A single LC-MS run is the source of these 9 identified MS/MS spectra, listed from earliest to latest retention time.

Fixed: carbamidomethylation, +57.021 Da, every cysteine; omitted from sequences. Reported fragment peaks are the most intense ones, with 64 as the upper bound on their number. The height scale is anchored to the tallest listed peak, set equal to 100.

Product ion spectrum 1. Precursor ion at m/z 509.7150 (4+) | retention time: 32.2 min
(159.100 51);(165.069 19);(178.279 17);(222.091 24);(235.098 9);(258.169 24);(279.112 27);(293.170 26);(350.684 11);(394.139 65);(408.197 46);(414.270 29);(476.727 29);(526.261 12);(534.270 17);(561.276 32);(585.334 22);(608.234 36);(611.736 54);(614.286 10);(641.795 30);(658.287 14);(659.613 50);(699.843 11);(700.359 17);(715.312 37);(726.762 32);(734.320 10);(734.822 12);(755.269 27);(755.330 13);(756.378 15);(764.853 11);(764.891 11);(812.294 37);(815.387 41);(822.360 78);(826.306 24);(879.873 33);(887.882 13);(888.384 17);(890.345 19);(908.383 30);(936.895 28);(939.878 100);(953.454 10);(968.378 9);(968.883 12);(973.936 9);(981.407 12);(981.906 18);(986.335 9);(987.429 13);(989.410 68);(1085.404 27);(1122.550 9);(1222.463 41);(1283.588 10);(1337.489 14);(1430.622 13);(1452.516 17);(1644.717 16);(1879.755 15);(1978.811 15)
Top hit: M(+15.99)GGDDVM(+15.99)ACVHDDNGRVR
How sure: 99%
Share of listed intensity explained: 73% | Source protein: DOMON domain-containing protein FRRS1L (Frrs1l, B1AXV0) | Taxon: Mus musculus
Ions assigned: 939.878 c(17)^2; 822.360 z(14)^2; 394.139 c(4); 611.736 c(11)^2; 159.100 z(1); 408.197 z(7)^2; 815.387 z(7); 1222.463 c(11); 715.312 z(12)^2; 812.294 c(15)^2; 608.234 c(6); 879.873 z(15)^2; 726.762 c(13)^2; 908.383 z(16)^2; 641.795 z(11)^2; 414.270 z(3); 476.727 z(8)^2; 936.895 z(17)^2; 1085.404 c(10); 279.112 c(3); 755.269 c(7); 293.170 z(5)^2; 258.169 z(2); 222.091 c(2); 826.306 c(8); 585.334 z(5); 890.345 c(16)^2; 165.069 c(1); 1452.516 c(13); 700.359 z(6); 1644.717 z(14)+1; 1337.489 c(12); 1430.622 z(12)+1; 526.261 z(9)^2; 350.684 z(6)^2; 764.853 z(13)^2; 1283.588 z(11)+1; 953.454 z(8)+1; 986.335 c(9)

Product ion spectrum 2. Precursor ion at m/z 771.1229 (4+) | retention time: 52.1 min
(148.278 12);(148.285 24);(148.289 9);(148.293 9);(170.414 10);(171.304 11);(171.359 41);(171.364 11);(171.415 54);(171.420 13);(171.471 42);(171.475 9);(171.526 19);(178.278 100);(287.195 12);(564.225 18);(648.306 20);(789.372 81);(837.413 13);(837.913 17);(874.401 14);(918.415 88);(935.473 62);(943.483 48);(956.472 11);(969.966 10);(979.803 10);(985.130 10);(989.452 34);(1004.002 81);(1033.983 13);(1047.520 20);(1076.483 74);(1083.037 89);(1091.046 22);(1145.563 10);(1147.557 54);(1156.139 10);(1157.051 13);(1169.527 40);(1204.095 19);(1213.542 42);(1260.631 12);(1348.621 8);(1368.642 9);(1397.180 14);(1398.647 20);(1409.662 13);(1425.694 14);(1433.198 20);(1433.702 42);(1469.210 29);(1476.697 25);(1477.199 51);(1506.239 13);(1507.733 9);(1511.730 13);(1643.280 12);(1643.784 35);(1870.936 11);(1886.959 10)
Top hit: ESGTGDKPEASHVPAEGATVENVDQATTRK
How sure: 90%
Share of listed intensity explained: 50% | Source protein: AP-4 complex subunit epsilon-1 (Ap4e1, Q80V94) | Taxon: Mus musculus
Ions assigned: 1083.037 z(21)^2; 918.415 c(9); 789.372 c(8); 1004.002 z(19)^2; 1076.483 c(11); 935.473 z(18)^2; 1147.557 z(22)^2; 1477.199 c(29)^2 M+1; 1213.542 c(12); 989.452 c(10); 1476.697 c(29)^2; 1398.647 c(28)^2; 1047.520 z(20)^2; 564.225 c(6); 837.913 z(16)^2 M+1; 1033.983 c(21)^2; 837.413 z(16)^2; 1409.662 c(14); 287.195 z(2); 1870.936 z(18)+1; 1145.563 z(10)

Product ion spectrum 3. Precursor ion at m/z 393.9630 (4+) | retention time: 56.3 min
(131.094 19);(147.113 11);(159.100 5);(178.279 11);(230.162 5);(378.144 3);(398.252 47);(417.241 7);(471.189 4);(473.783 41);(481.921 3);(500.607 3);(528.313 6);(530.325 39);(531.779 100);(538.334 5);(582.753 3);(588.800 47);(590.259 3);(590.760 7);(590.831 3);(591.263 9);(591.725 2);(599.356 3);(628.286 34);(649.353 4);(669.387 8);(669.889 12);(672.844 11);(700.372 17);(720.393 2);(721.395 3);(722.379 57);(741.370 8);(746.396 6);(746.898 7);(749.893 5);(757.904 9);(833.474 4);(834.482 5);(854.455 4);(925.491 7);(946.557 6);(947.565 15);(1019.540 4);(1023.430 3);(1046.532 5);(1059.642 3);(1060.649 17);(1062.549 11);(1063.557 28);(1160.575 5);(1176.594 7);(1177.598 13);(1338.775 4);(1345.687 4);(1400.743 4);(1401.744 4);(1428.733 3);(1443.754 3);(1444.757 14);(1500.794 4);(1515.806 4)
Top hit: ECAHLLLAHNAPVK
How sure: 99%
Share of listed intensity explained: 70% | Source protein: Ankyrin repeat domain-containing protein 13C (Ankrd13c, Q3UX43) | Taxon: Mus musculus
Ions assigned: 531.779 c(9)^2; 722.379 c(13)^2; 398.252 z(4); 588.800 c(10)^2; 473.783 z(9)^2; 530.325 z(10)^2; 628.286 c(5); 131.094 z(1); 1060.649 z(10)+1; 947.565 z(9)+1; 672.844 c(12)^2; 147.113 y(1); 1062.549 c(9); 741.370 c(6); 1176.594 c(10); 417.241 z(8)^2; 925.491 c(8); 946.557 z(9); 528.313 y(5); 230.162 z(2); 834.482 z(8)+1; 854.455 c(7); 649.353 z(6); 833.474 z(8); 1443.754 c(13); 378.144 c(3); 481.921 c(13)^3; 1059.642 z(10); 721.395 z(7)+1; 720.393 z(7)

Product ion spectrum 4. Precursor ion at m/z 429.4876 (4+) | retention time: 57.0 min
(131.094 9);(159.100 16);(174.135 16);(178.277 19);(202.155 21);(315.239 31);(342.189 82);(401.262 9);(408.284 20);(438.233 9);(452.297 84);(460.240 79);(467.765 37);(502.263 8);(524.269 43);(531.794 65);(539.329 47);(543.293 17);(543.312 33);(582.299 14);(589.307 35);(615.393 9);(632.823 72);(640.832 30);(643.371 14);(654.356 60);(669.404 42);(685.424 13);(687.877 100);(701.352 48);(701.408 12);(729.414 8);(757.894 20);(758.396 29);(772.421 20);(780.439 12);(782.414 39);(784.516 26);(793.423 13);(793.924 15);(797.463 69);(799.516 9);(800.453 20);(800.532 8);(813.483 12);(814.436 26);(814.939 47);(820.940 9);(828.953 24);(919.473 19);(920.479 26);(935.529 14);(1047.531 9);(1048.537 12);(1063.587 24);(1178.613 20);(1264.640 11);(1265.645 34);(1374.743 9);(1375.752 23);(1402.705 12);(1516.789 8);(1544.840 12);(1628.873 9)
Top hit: ALLHSDQHQLLTNPK
How sure: 99%
Share of listed intensity explained: 76% | Source protein: Calcium-activated potassium channel subunit beta-4 (Kcnmb4, Q9JIN6) | Taxon: Mus musculus
Ions assigned: 687.877 c(12)^2; 452.297 c(4); 342.189 z(3); 460.240 c(8)^2; 632.823 z(11)^2; 797.463 z(7); 531.794 z(9)^2; 654.356 c(6); 701.352 z(12)^2; 539.329 c(5); 814.939 z(14)^2 M+1; 524.269 c(9)^2; 669.404 z(6); 782.414 c(7); 467.765 z(8)^2; 589.307 z(10)^2; 1265.645 z(11)+1; 315.239 c(3); 758.396 z(13)^2 M+1; 814.436 z(14)^2; 1063.587 z(9)+1; 202.155 c(2); 1178.613 z(10)+1; 757.894 z(13)^2; 919.473 c(8); 543.293 z(14)^3; 793.924 c(14)^2 M+1; 935.529 z(8)+1; 793.423 c(14)^2; 685.424 y(6); 813.483 y(7); 1048.537 c(9) M+1; 1402.705 z(12)+1; 1264.640 z(11); 1047.531 c(9); 1374.743 c(12); 131.094 z(1); 1628.873 z(14)+1

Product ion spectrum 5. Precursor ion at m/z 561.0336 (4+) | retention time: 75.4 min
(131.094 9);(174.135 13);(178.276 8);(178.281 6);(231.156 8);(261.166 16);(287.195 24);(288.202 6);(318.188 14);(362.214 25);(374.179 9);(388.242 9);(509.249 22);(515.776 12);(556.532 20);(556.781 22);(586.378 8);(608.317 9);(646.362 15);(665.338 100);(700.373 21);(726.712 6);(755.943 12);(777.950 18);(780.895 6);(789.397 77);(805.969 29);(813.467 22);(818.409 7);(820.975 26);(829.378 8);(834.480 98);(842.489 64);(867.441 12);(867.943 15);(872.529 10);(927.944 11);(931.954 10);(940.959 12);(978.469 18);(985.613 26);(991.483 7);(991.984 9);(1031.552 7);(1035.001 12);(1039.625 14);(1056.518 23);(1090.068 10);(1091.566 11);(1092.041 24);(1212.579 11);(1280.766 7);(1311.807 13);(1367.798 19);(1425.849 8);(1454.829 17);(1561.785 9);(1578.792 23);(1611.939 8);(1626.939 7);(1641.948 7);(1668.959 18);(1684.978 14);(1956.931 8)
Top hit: RSTM(+15.99)VGTPYWM(+15.99)APEVVTRK
How sure: 99%
Share of listed intensity explained: 43%
Ions assigned: 665.338 c(6); 789.397 z(13)^2; 362.214 c(3); 287.195 z(2); 1056.518 c(18)^2; 1578.792 z(13)+1; 509.249 c(4); 978.469 c(17)^2; 261.166 c(2); 867.943 z(15)^2 M+1; 174.135 c(1); 515.776 z(9)^2; 867.441 z(15)^2; 1035.001 z(18)^2; 940.959 z(16)^2; 927.944 c(16)^2; 1212.579 c(10); 991.984 z(17)^2 M+1; 131.094 z(1); 388.242 z(3); 608.317 c(5); 586.378 z(5); 1031.552 z(9)+1; 991.483 z(17)^2; 288.202 z(2)+1

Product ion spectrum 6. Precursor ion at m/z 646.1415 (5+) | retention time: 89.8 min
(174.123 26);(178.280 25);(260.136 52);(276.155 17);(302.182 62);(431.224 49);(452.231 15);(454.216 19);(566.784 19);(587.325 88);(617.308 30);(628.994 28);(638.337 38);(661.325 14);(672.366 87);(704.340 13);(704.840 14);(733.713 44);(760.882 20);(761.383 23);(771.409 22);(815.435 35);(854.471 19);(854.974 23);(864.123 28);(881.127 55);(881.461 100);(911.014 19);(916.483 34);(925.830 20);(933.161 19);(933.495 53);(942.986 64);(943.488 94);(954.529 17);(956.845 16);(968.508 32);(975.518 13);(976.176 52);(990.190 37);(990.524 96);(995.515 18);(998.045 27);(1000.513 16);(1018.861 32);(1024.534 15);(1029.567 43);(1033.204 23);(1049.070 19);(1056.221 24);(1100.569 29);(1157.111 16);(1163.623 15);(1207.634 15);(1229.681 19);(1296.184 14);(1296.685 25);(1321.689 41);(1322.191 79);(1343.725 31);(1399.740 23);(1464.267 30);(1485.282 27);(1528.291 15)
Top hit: VGAGEREVTLTVNGPPIISSTQTQHALHGEK
How sure: 99%
Share of listed intensity explained: 76% | Source protein: Kin of IRRE-like protein 3 (Kirrel3, Q8BR86) | Taxon: Mus musculus
Ions assigned: 881.461 z(25)^3 M+1; 990.524 c(29)^3 M+1; 943.488 z(18)^2 M+1; 587.325 c(6); 672.366 c(13)^2; 942.986 z(18)^2; 302.182 c(4); 881.127 z(25)^3; 933.495 z(26)^3 M+1; 260.136 z(2); 976.176 z(27)^3; 431.224 c(5); 733.713 z(21)^3; 1029.567 c(10); 638.337 z(6); 990.190 c(29)^3; 815.435 c(8); 916.483 c(9); 1018.861 z(29)^3; 1343.725 c(13); 617.308 z(11)^2; 864.123 c(25)^3; 628.994 z(18)^3; 998.045 c(20)^2; 174.123 c(2); 854.974 c(17)^2 M+1; 761.383 z(14)^2 M+1; 1033.204 c(30)^3; 1399.740 c(14)-1; 771.409 z(22)^3; 760.882 z(14)^2; 854.471 c(17)^2; 911.014 c(18)^2; 566.784 z(10)^2; 454.216 z(4); 1229.681 c(12); 933.161 z(26)^3; 276.155 y(2); 954.529 c(19)^2; 452.231 z(8)^2; 704.840 z(13)^2 M+1; 704.340 z(13)^2

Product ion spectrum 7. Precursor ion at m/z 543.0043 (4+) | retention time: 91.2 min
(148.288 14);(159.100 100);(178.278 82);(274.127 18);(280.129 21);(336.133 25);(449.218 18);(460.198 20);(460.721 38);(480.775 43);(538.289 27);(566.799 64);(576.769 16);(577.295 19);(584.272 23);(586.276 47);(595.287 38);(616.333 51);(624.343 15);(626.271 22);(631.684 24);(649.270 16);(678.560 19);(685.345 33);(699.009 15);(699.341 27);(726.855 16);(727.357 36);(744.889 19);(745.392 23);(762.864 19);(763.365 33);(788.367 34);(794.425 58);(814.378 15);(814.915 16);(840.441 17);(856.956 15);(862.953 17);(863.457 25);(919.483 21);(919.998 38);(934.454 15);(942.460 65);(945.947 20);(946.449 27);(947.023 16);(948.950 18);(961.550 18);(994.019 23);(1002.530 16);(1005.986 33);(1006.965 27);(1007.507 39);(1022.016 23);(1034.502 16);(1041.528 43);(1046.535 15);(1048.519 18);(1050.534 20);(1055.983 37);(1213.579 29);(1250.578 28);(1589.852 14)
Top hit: FDAPFRPADTDDEVRFDR
How sure: 90%
Share of listed intensity explained: 23% | Source protein: Metabotropic glutamate receptor 2 (Grm2, Q14BI2) | Taxon: Mus musculus
Ions assigned: 159.100 z(1); 595.287 c(5); 460.721 z(7)^2; 788.367 z(13)^2; 1250.578 c(11); 946.449 z(16)^2 M+1; 626.271 z(10)^2; 919.483 c(8); 280.129 c(2); 945.947 z(16)^2; 577.295 z(4); 948.950 c(16)^2; 274.127 z(2); 1034.502 c(9)

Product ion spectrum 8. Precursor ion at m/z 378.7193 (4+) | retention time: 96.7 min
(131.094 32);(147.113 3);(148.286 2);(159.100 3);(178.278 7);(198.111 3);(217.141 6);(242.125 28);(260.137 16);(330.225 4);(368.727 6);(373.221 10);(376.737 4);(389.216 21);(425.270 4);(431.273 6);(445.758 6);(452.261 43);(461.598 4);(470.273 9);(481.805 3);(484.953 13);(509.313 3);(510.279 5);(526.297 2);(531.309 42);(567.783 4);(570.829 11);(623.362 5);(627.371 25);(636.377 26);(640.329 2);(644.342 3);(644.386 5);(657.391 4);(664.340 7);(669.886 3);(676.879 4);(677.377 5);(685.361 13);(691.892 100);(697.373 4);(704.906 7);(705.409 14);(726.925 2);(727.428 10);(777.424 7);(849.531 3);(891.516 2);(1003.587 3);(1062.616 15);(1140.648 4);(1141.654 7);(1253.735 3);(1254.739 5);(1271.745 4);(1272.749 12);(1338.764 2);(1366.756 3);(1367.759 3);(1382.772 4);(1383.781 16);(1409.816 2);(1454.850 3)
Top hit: SHLPDPIIIHLEK
How sure: 99%
Share of listed intensity explained: 74% | Source protein: Intermembrane lipid transfer protein VPS13B (Vps13b, Q80TY5) | Taxon: Mus musculus
Ions assigned: 691.892 c(12)^2; 452.261 c(4); 531.309 z(9)^2; 131.094 z(1); 242.125 c(2); 636.377 z(11)^2; 627.371 c(11)^2; 389.216 c(7)^2; 260.137 z(2); 1062.616 z(9)+1; 1272.749 z(11)+1; 570.829 c(10)^2; 373.221 z(3); 470.273 z(12)^3; 704.906 z(12)^2; 664.340 c(6); 777.424 c(7); 368.727 z(6)^2; 445.758 c(8)^2; 510.279 z(4); 623.362 z(5); 1140.648 c(10); 1271.745 z(11); 425.270 z(7)^2; 1382.772 c(12); 461.598 c(12)^3; 849.531 z(7); 1003.587 c(9); 1253.735 c(11); 147.113 y(1); 1409.816 z(12)+1; 526.297 y(4)

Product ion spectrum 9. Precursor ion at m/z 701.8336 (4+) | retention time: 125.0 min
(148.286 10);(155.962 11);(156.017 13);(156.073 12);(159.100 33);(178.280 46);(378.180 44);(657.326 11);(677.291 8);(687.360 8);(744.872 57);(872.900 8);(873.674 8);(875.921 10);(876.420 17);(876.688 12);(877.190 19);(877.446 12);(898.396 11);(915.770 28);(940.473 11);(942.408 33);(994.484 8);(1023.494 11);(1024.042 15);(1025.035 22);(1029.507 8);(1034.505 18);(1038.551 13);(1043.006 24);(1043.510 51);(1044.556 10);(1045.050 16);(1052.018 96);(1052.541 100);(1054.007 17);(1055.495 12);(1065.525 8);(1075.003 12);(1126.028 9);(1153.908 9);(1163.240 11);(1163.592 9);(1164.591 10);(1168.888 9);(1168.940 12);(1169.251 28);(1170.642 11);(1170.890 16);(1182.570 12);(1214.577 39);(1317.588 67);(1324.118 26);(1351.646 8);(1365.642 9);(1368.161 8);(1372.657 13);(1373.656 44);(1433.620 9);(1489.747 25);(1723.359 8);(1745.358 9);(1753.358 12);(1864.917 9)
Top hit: NM(+15.99)VDPSQHIFDDAQLQIYTLM(+15.99)HR
How sure: 90%
Share of listed intensity explained: 33% | Source protein: Regulator of G-protein signaling 20 (Rgs20, Q9QZB1) | Taxon: Mus musculus
Ions assigned: 1317.588 c(11); 744.872 z(12)^2; 378.180 c(3); 1214.577 z(20)^2; 942.408 c(8); 159.100 z(1); 1324.118 c(22)^2; 1489.747 z(12)+1; 876.420 z(14)^2 M+1; 1075.003 c(18)^2; 1055.495 c(9); 657.326 z(5); 875.921 z(14)^2; 1864.917 z(15)+1; 872.900 c(15)^2; 687.360 z(11)^2; 677.291 c(6)

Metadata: The specimen is from Mus musculus. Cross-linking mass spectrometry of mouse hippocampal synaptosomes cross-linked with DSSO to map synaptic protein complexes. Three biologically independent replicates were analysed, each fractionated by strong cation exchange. Experimental condition: material: hippocampal synaptosomes; treatment: DSSO cross-linking. Digestion protease: trypsin. Data were collected with ETD fragmentation on LTQ Orbitrap.